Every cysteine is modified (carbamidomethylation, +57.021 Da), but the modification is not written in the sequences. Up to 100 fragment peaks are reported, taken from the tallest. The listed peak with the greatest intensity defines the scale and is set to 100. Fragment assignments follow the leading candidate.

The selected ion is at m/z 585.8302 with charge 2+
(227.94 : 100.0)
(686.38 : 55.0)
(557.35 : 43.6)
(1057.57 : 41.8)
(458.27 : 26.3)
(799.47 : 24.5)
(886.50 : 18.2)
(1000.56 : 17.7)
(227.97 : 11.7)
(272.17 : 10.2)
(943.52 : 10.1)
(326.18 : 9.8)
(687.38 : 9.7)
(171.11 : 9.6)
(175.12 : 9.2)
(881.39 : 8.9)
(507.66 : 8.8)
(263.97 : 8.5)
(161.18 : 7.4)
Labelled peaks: y1 175.12, y2 272.17, y4 458.27, y5 557.35, y6 686.38, y7 799.47, y8 886.50, y9 943.52, y10 1000.56, y11 1057.57, b2 171.11
Best candidate: LGGGSIEVSVPR, very high
Elemental formula: C50H87N15O17
Calculated mass: 1169.6404 Da
Error: +4.6 ppm
Intensity explained: 62%
Bond coverage: 10 of 11
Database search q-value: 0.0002
Order taken from the database: S9-V10

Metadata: Species listed for the study: Mus musculus and Heterocephalus glaber. Sample conditions: extract: in-gel tryptic digest. The proteins had been digested by trypsin. These are HCD spectra acquired on Orbitrap Exploris 480.